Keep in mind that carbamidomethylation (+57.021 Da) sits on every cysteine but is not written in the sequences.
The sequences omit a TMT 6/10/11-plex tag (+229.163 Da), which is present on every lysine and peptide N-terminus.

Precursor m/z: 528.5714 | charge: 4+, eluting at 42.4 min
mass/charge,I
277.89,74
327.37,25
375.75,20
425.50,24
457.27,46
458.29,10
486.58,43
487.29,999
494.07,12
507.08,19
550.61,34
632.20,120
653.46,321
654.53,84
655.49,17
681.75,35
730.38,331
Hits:
1) NLPVPVYLRPLDEK	90%
Modified residues: only the fixed ones
Elemental formula: C93[13C]8H165N21[15N]2O25
Theoretical neutral mass: 2110.2556 Da
Mass error: +0.4 ppm
Cleavages seen: 5 of 13
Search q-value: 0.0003
Protein: C-Jun-amino-terminal kinase-interacting protein 4 (SPAG9, O60271)
Location: 668-681
Stretches of unproven order: N1-L2, P3-V4, L8-K14
Fragment annotation: {"327.37": "b4++", "375.75": "b5++", "457.27": "b2", "458.29": "b2 isotope", "487.29": "y10+++", "550.61": "y7++", "632.20": "y8++", "653.46": "b4", "654.53": "b4 isotope", "730.38": "y10++"}

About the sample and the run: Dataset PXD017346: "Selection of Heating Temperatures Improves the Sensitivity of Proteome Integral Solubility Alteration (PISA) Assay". The biological source of the sample is Homo sapiens. Lysates reduced (TCEP), alkylated (iodoacetamide), SP3 on-bead Lys-C/trypsin digestion, TMT labelling, pooling, high-pH reversed-phase fractionation into 24 fractions; LC-MS/MS with FAIMS on Orbitrap Fusion. Sample details: material: cell line lysate. Digestion: trypsin. How were the spectra acquired? On Orbitrap Fusion, using CID. MS2 resolution: low (0.5 m/z tolerance).